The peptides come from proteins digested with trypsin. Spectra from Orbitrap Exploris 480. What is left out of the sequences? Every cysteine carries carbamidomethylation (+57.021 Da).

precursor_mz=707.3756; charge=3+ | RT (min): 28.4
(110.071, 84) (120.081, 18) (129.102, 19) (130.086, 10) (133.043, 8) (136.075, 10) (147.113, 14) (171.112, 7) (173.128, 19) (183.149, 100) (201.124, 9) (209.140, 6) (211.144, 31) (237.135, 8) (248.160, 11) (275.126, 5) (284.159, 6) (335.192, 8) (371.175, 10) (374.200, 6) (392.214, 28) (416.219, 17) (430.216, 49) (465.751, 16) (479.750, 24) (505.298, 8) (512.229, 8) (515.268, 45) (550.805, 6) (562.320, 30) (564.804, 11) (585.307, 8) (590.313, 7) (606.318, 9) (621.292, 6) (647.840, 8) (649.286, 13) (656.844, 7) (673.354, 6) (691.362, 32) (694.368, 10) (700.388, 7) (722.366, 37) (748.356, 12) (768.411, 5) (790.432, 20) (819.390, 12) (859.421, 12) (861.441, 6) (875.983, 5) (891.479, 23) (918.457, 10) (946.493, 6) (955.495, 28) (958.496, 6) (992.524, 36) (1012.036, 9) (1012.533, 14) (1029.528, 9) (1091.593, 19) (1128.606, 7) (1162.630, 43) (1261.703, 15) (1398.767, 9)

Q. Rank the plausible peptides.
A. PICTLHHVAVTTVEGIGSTK
Probability: 0.99
Next best: n/a

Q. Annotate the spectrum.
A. 110.07: immonium H; 129.10: y1-18; 130.09: y1-17; 133.04: immonium C(cam); 147.11: y1; 171.11: internal-VA; 173.13: internal-VT-28; 183.15: a2; 201.12: internal-VT; 209.14: internal-HV-28; 211.14: b2; 237.14: internal-HV; 248.16: y2; 275.13: internal-HH; 335.19: y3; 371.18: b3; 374.20: y4-18; 392.21: y4; 430.22: b7^2; 479.75: b8^2; 505.30: y5; 512.23: internal-CTLH; 515.27: b9^2; 562.32: y6; 564.80: b10^2; 585.31: b5; 606.32: b11-18^2; 656.84: b12-18^2; 673.35: y7-18; 691.36: y7; 694.37: a6; 722.37: b6; 768.41: y15^2; 790.43: y8; 859.42: b7; 891.48: y9; 946.49: y18-18^2; 955.50: y18^2; 958.50: b8; 992.52: y10; 1012.04: y19^2; 1012.53: y19^2 iso1; 1029.53: b9; 1091.59: y11; 1128.61: b10; 1162.63: y12; 1261.70: y13; 1398.77: y14

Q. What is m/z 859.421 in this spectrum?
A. It is b7 at m/z 859.421: the first 7 residues (PICTLHH), charge 1+.

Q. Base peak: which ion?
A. The ion observed at m/z 183.149 is a2. It represents the first 2 residues (PI), charge 1+, minus CO.

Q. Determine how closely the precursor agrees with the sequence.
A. Calculated m/z: 707.3771; error: -2.2 ppm.

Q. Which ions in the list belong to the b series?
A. b2, b3, b5, b6, b7, b8, b9 and b10.